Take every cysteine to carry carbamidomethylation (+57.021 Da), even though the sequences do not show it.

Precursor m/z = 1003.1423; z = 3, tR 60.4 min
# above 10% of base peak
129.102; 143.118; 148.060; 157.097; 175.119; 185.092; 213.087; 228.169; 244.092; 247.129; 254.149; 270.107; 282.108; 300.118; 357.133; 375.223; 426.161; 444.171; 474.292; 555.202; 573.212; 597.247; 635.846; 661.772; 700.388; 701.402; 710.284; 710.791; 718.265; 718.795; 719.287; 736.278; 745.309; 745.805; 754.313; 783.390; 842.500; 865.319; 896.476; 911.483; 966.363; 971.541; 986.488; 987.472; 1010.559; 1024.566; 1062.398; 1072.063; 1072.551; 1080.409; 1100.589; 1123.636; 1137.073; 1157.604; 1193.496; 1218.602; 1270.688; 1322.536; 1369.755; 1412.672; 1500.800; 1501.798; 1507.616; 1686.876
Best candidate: SPDGSEYETNLENAMVIGEEK(me)PEVKVE (45%); PSDGSEYETNLENAMVIGEEK(me)PEVKVE (40%)
The peaks leave doubt about the order of one residue pair.
Peak labels (first sequence): 148.060 [y1]; 157.097 [a2]; 185.092 [b2]; 213.087 [int PD]; 228.169 [int VK]; 244.092 [int EN]; 247.129 [y2]; 270.107 [int PDG]; 282.108 [b3-H2O]; 300.118 [b3]; 375.223 [y3]; 426.161 [b5-H2O]; 444.171 [b5]; 474.292 [y4]; 555.202 [b6-H2O]; 573.212 [b6]; 635.846 [y11^2]; 700.388 [y6]; 718.265 [b7-H2O]; 736.278 [b7]; 842.500 [y7]; 865.319 [b8]; 966.363 [b9]; 971.541 [y8]; 1062.398 [b10-H2O]; 1080.409 [b10]; 1100.589 [y9]; 1157.604 [y10]; 1193.496 [b11]; 1270.688 [y11]; 1322.536 [b12]; 1369.755 [y12]; 1500.800 [y13]; 1501.798 [y13 isotope]; 1507.616 [b14]

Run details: Enzymatic digestion was performed using trypsin. Acquired on Orbitrap Exploris 480 with HCD.